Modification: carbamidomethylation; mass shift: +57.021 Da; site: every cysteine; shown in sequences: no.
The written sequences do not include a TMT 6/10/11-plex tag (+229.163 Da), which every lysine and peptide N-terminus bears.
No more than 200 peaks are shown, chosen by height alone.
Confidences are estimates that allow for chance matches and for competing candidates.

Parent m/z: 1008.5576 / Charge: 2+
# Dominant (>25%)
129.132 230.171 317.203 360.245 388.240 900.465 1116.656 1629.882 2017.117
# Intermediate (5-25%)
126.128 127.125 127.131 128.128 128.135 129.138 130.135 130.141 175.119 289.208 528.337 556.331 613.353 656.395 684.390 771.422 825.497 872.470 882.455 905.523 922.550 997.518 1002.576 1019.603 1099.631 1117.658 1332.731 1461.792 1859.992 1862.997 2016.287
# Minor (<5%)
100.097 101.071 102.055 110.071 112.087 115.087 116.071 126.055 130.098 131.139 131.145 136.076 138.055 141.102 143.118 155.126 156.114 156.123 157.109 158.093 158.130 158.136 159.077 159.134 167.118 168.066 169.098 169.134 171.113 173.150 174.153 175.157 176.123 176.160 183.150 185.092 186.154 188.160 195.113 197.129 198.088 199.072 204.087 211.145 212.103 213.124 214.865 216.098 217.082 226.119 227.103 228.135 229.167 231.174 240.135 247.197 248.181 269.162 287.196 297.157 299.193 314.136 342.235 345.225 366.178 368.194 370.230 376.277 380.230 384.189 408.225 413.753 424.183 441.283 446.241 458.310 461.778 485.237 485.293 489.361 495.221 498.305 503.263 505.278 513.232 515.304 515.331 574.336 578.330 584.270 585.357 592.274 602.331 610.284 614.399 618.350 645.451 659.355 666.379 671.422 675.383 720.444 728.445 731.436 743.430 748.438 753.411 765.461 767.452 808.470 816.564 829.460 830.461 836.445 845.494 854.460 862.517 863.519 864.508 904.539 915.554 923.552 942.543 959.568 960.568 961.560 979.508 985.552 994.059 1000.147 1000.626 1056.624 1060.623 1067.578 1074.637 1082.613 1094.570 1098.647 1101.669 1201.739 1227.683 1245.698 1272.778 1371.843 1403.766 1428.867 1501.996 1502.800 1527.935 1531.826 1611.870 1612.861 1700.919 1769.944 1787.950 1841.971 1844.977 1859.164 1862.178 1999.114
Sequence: SAPAGASEPPPPGGVGLGIR
Confidence: very high
Alternative assignments: none
Molecular formula: C86[13C]4H147N24[15N]O27 | Monoisotopic mass: 2015.1003 Da | Mass error: +0.2 ppm | Share of listed intensity explained: 76% | Bonds covered: 18 of 19 | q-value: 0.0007 | Observed mass: 2015.101 Da | Order not fixed by the main ion series: G18-I19
Assignments:
175.12,y1 +R
345.23,y3 +GI
458.31,y4 +L
515.33,y5 +G
614.40,y6 +V
671.42,y7 +G
728.45,y8 +G
825.50,y9 +P
922.55,y10 +P
461.78,y10²⁺
1019.60,y11 +P
1116.66,y12 +P
1245.70,y13 +E
1332.73,y14 +S
1403.77,y15 +A
1531.83,y17 +AG
317.20,b1 +S
388.24,b2 +A
485.29,b3 +P
556.33,b4 +A
613.35,b5 +G
684.39,b6 +A
771.42,b7 +S
900.47,b8 +E
997.52,b9 +P
1094.57,b10 +P
157.11,y1-H2O
158.09,y1-NH3
441.28,y4-NH3
498.31,y5-NH3
808.47,y9-NH3
905.52,y10-NH3
1002.58,y11-NH3
1099.63,y12-NH3
1227.68,y13-H2O
370.23,b2-H2O
666.38,b6-H2O
753.41,b7-H2O
882.46,b8-H2O
979.51,b9-H2O
289.21,a1
360.25,a2
528.34,a4
585.36,a5
656.40,a6
743.43,a7
872.47,a8
141.10,internal AP-CO
143.12,internal GL-CO
159.08,internal AS
167.12,internal PP-CO
169.10,internal AP
171.11,internal GL
195.11,internal PP
198.09,internal GAS-H2O
199.07,internal SE-H2O
212.10,internal PGG
216.10,internal GAS
217.08,internal SE
226.12,internal PAG
227.10,internal EP
228.14,internal GLG
240.14,internal APA
297.16,internal APAG
314.14,internal SEP
368.19,internal PGGVG
384.19,internal PAGAS
408.23,internal PPGGV
446.24,internal PPPPG
503.26,internal PPPPGG
505.28,internal PPPGGV
513.23,internal PAGASE
102.06,E immonium
112.09,R-NH3 immonium
230.17,whole tag
126.13,reporter ion
127.13,reporter ion
127.13,reporter ion
128.13,reporter ion
128.14,reporter ion
129.13,reporter ion
129.14,reporter ion
130.14,reporter ion
130.14,reporter ion
131.14,reporter ion
131.15,reporter ion
176.12,y1 isotope
231.17,whole tag isotope
923.55,y10 isotope
1117.66,y12 isotope

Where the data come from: The biological source of the sample is Homo sapiens. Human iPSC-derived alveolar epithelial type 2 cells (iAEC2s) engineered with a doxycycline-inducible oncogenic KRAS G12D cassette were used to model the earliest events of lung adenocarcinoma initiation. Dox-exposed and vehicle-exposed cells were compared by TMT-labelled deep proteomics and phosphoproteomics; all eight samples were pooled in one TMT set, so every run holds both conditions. Experimental condition: strain: iPSC line with NKX2-1 GFP and SFTPC tdTomato reporters; material: iPSC-derived alveolar epithelial type 2 cells; genotype: doxycycline-inducible KRAS G12D in AAVS1; extract: whole proteome; tmt mix: doxycycline vs vehicle. The enzyme used for digestion was trypsin. Acquired on Q Exactive HF-X. Processing: isotope clusters collapsed and converted to charge 1; other peaks left as measured.